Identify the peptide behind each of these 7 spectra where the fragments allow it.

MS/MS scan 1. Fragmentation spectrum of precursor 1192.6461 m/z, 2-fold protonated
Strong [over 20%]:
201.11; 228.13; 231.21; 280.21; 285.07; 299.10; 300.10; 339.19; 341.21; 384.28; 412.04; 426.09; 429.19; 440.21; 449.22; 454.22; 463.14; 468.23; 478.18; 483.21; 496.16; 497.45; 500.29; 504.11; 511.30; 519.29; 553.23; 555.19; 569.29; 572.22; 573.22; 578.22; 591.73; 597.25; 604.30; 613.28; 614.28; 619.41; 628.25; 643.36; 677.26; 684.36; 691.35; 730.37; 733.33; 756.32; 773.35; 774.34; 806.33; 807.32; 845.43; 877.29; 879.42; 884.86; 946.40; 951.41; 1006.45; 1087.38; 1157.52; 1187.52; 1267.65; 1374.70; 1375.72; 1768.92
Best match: VGLLGLPM[+15.9949]ASELTLQAVLENGSR
Confidence: 60%
Matched peaks: 440.21 b5 | 845.43 y8 | 1187.52 y11 | 553.23 b6

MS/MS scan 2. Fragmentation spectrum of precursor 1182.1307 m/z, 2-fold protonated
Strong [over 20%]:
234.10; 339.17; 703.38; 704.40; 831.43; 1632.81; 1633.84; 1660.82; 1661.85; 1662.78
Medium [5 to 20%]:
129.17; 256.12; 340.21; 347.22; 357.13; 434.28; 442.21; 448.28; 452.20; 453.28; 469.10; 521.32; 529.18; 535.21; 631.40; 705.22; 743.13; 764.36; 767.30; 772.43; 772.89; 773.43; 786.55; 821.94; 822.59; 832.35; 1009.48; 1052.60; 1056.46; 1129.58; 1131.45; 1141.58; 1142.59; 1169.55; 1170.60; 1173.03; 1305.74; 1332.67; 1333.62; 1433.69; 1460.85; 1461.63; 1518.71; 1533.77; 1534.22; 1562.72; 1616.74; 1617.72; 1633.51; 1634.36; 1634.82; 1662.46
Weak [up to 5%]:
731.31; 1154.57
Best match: ASSGSSVVRPQLYQTVPASTISK
Confidence: 90%
Theoretical neutral mass: 2362.2492 Da | Intensity explained: 45%
Matched peaks: 703.38 y7 | 1632.81 a16 | 704.40 y7 13C | 831.43 b9 | 1660.82 b16 | 234.10 y2 | 448.28 y4 | 347.22 y3 | 832.35 b9 13C | 1169.55 b12 | 1141.58 a12 | 535.21 y5 | 1332.67 b13 | 1333.62 b13 13C | 1533.77 a15 | 1173.03 precursor-H2O++ | 129.17 y1-H2O | 1056.46 b11 | 1460.85 b14

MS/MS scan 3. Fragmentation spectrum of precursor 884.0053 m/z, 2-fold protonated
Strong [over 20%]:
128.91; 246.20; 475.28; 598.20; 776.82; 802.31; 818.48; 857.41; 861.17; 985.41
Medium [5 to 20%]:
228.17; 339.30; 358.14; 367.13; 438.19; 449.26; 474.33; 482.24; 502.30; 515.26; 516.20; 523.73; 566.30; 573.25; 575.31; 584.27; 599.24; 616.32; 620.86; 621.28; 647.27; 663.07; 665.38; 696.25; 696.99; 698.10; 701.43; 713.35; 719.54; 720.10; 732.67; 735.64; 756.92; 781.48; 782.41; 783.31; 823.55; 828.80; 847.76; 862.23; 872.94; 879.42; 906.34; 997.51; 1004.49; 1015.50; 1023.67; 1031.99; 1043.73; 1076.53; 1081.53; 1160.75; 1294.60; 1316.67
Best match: KAGPIVTDQGNLVIDVK
Confidence: 90%
Theoretical neutral mass: 1765.9938 Da | Intensity explained: 17% | Source protein: Ribose-5-phosphate isomerase A (rpiA, Q111U2)
Matched peaks: 857.41 y8 | 246.20 y2 | 985.41 y9 | 1081.53 b11 | 449.26 b5-H2O | 474.33 y4 | 566.30 b6 | 573.25 y5 | 228.17 y2-H2O | 782.41 b8

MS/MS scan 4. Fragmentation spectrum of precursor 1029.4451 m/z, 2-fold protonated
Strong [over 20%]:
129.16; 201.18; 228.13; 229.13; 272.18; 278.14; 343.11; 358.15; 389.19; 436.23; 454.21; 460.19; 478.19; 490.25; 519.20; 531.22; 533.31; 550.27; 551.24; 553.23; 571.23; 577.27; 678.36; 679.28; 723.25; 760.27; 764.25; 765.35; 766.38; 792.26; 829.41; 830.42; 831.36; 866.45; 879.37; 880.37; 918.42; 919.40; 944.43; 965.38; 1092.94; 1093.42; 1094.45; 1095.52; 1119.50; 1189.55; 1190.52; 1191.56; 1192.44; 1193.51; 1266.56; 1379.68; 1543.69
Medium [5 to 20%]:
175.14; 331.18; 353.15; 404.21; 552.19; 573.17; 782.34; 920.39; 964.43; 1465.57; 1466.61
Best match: KC[+57.0215]DDC[+57.0215]IGDEVTSTVAEMK
Confidence: 99%
Theoretical neutral mass: 2056.8751 Da | Intensity explained: 36% | Source protein: Phosphoglycerate kinase (pgk, Q10Z46)
Matched peaks: 765.35 y7 | 1093.42 b9 | 478.19 y4 | 278.14 y2 | 1266.56 y12 | 129.16 y1-H2O | 1192.44 b10 | 792.26 b6 | 831.36 b7-H2O | 519.20 b4 | 1193.51 b10 13C | 766.38 y7 13C | 866.45 y8 | 965.38 y9 or y17++ | 679.28 b5 | 577.27 y5 | 678.36 y6 | 1191.56 y11-H2O | 1379.68 y13 | 764.25 a6 | 389.19 y3-H2O | 272.18 b2-NH3 | 460.19 y4-H2O | 964.43 b8 | 404.21 b3

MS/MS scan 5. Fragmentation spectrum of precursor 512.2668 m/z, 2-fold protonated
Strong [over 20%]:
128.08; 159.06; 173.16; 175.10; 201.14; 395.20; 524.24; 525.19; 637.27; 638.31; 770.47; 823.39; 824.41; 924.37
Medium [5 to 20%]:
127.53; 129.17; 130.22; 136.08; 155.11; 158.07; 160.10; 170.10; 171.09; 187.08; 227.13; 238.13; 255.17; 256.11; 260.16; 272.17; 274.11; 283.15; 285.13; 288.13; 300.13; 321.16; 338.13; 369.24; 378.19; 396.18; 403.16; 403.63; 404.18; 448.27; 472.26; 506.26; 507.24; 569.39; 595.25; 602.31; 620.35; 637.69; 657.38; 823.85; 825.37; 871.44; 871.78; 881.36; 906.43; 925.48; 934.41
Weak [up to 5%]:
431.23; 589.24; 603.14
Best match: VTWLEGYR
Confidence: 99%
Theoretical neutral mass: 1022.5185 Da | Intensity explained: 58% | Source protein: Lysozyme (Tery_4180, Q10X39)
Matched peaks: 823.39 y6 | 637.27 y5 | 524.24 y4 | 159.06 immonium W | 395.20 y3 | 173.16 a2 | 924.37 y7 | 201.14 b2 | 525.19 y4 13C | 175.10 y1 | 925.48 y7 13C | 396.18 y3 13C | 136.08 immonium Y | 338.13 y2 | 369.24 b3-H2O | 506.26 y4-H2O | 321.16 y2-NH3 | 620.35 y5-NH3 | 378.19 y3-NH3 | 472.26 a4 | 158.07 y1-NH3 | 906.43 y7-H2O

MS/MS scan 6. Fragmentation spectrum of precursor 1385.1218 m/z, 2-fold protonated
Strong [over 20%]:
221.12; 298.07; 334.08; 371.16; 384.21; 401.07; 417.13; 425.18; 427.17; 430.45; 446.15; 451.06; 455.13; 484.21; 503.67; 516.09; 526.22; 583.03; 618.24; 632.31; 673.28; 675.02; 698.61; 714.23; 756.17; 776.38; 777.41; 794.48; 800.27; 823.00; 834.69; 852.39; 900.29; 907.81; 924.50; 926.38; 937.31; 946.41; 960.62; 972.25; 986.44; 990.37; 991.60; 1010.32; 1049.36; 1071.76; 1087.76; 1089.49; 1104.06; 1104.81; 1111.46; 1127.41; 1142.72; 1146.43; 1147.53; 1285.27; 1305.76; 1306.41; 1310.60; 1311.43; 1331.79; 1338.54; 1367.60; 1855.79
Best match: LTTYSSPEESMYAYGVVDGTGGGNWK
Confidence: 90%
Theoretical neutral mass: 2768.2276 Da | Intensity explained: 14% | Source protein: Beta-ketoacyl synthase (Tery_3819, Q10Y11)
Matched peaks: 776.38 y8 | 1146.43 y12 | 618.24 y6 | 298.07 b3-H2O | 990.37 y10 | 1089.49 y11 | 777.41 y8 13C | 1010.32 y19++ | 946.41 y18++ | 451.06 a4

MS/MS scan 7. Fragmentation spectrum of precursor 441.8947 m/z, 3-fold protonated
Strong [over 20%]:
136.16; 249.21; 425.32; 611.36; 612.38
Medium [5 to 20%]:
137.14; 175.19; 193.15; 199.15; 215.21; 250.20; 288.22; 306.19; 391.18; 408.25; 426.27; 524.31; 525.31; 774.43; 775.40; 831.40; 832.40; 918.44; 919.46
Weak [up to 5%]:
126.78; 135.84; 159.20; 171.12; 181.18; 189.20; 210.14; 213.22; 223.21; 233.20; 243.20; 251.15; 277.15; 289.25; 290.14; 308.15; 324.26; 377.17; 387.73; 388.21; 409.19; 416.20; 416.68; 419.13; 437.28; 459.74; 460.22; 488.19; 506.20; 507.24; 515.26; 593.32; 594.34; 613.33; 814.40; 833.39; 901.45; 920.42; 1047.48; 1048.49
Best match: YLESGYSVHLR
Confidence: 99%
Theoretical neutral mass: 1322.6619 Da | Intensity explained: 77%
Matched peaks: 136.16 immonium Y | 611.36 y5 | 425.32 y3 | 249.21 a2 | 612.38 y5 13C | 831.40 y7 | 918.44 y8 | 524.31 y4 | 175.19 y1 | 919.46 y8 13C | 288.22 y2 | 832.40 y7 13C | 774.43 y6 | 426.27 y3 13C | 408.25 y3-NH3 | 525.31 y4 13C | 775.40 y6 13C | 306.19 y5++ | 594.34 y5-NH3 | 277.15 b2 | 1047.48 y9 | 409.19 y3-NH3 13C | 416.20 y7++ | 459.74 y8++ | 593.32 y5-H2O | 901.45 y8-NH3 | 814.40 y7-NH3

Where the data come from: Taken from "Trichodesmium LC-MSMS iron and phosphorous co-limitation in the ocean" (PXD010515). The sample is from Trichodesmium erythraeum IMS101. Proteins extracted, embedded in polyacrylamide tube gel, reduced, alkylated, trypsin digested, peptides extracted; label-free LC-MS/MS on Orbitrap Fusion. Sample conditions: strain: IMS101. Cleavage enzyme: trypsin. Which instrument? Orbitrap Fusion. Fragment tolerance: 0.5 m/z.